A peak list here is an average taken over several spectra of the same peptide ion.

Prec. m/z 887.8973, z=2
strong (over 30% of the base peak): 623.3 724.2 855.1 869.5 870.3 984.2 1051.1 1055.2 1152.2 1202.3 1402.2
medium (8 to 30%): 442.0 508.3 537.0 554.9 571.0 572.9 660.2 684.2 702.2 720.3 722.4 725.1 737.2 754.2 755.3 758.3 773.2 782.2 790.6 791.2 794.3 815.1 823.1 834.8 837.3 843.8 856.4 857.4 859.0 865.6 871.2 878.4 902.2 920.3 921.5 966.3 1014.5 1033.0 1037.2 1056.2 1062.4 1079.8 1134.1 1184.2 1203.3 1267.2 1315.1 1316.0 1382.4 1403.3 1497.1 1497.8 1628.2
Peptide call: STAISLFAEMTDDDMK (confident, 99%)
Mods: none | Formula: C74H119N17O29S2 | Explained intensity: 56% | Backbone bonds with an ion: 11 of 15 | From protein: Elongation factor 2 (eft201, O14460) | Location: 72-87 | Species: Schizosaccharomyces pombe
Marked peaks: {"442.0": "b5-18", "572.9": "b6", "623.3": "y5", "702.2": "b7-18", "720.3": "b7", "724.2": "y6", "725.1": "y6 isotope", "758.3": "y13^2", "773.2": "b8-18", "791.2": "b8", "855.1": "y7", "902.2": "b9-18", "920.3": "b9", "984.2": "y8", "1037.2": "y9-18", "1051.1": "b10", "1055.2": "y9", "1056.2": "y9 isotope", "1152.2": "b11", "1184.2": "y10-18", "1202.3": "y10", "1203.3": "y10 isotope", "1267.2": "b12", "1315.1": "y11", "1316.0": "y11 isotope", "1382.4": "b13", "1402.2": "y12", "1403.3": "y12 isotope"}

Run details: Organism: Schizosaccharomyces pombe. Note that fragmentation was by CID. Fragment m/z values are accurate only to about 0.5.